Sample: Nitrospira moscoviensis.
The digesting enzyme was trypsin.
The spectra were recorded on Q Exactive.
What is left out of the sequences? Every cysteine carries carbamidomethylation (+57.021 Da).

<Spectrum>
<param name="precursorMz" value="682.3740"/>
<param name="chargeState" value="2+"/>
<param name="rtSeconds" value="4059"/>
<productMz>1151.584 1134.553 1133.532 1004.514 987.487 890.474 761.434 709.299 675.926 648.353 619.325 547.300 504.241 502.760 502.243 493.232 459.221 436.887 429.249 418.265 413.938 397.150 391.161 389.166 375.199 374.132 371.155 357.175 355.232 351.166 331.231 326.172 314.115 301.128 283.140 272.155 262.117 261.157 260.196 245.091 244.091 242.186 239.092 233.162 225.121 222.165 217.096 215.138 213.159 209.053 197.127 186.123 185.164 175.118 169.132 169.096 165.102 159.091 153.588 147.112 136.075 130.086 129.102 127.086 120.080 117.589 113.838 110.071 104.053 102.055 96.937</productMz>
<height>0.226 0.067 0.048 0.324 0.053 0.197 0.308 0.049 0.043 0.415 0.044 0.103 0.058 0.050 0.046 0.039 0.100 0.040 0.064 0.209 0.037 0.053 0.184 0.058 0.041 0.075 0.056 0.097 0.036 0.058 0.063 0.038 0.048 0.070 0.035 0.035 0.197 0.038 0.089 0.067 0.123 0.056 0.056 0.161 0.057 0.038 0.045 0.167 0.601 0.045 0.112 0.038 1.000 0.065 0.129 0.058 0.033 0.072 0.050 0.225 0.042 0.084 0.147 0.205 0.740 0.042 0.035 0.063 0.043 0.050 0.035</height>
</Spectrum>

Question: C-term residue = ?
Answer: The residue is lysine (K).

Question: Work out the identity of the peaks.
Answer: y1 +K (147.112); y2 +I (260.196); y3 +A (331.231); y4 +S (418.265); y5 +E (547.300); y6 +T (648.353); y7 +I (761.434); y8 +E (890.474); y9 +N (1004.514); y9^2+ (502.760); y10 +F (1151.584); b2 +VL (213.159); y1-H2O (129.102); y1-NH3 (130.086); y2-H2O (242.186); y9-NH3 (987.487); y10-NH3 (1134.553); a2 (185.164); internal-IT-H2O (197.127); internal-IT (215.138); internal-LF-CO (233.162); internal-NE (244.091); internal-LF (261.157); internal-FN (262.117); internal-NEI (357.175); internal-LFN (375.199); internal-TESA (389.166); internal-FNE (391.161); internal-LFNE (504.241); imm E (102.055); imm F (120.080)

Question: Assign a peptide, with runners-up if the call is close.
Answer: VLFNEITESAIK (99%)

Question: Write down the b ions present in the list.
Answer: b2.

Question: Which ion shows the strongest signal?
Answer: What appears at m/z 185.164 is a2, namely the first 2 residues (VL), charge 1+, minus CO.

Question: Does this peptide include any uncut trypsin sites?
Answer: None present.

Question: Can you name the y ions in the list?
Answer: y1, y2, y3, y4, y5, y6, y7, y8, y9 and y10.